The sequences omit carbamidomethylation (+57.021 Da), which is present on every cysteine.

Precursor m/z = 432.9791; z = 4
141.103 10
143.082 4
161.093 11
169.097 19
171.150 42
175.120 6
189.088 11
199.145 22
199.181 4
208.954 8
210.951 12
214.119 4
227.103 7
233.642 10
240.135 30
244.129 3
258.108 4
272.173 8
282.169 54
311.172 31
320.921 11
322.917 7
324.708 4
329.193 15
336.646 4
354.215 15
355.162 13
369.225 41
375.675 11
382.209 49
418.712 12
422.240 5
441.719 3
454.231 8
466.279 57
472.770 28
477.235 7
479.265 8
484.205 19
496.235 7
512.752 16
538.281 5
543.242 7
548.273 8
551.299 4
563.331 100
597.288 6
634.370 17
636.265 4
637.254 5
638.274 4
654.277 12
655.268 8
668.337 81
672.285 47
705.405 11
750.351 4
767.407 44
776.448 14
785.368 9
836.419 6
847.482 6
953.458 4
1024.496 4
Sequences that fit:
1) TSPEQELPAAAAPPPPR 99%
Modifications: none
Elemental formula: C76H121N21O25
Calculated mass: 1727.8842 Da
Precursor error: +1.8 ppm
Intensity explained: 63%
Protein's organism: Homo sapiens
Residues whose order the peaks leave open: T1-S2, P3-Q5
Fragment ions: 141.103 -> PA-CO internal, 143.082 -> AA internal, 161.093 -> a2, 169.097 -> PA internal, 175.120 -> y1, 189.088 -> b2, 214.119 -> AAA internal, 227.103 -> PE internal, 233.642 -> y4²⁺, 240.135 -> PAA internal, 258.108 -> EQ internal, 272.173 -> y2, 282.169 -> y5²⁺, 311.172 -> PAAA internal, 355.162 -> PEQ internal, 369.225 -> y3, 382.209 -> PAAAA internal, 466.279 -> y4, 472.770 -> y10²⁺, 479.265 -> PAAAAP internal, 484.205 -> PEQE internal, 543.242 -> b5, 563.331 -> y5, 597.288 -> PEQEL internal, 634.370 -> y6, 654.277 -> b6-H2O, 672.285 -> b6, 705.405 -> y7, 776.448 -> y8, 785.368 -> b7, 847.482 -> y9, 953.458 -> b9, 1024.496 -> b10

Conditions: The origin of the sample is Homo sapiens. Protein cleavage by trypsin. Fragmentation = HCD.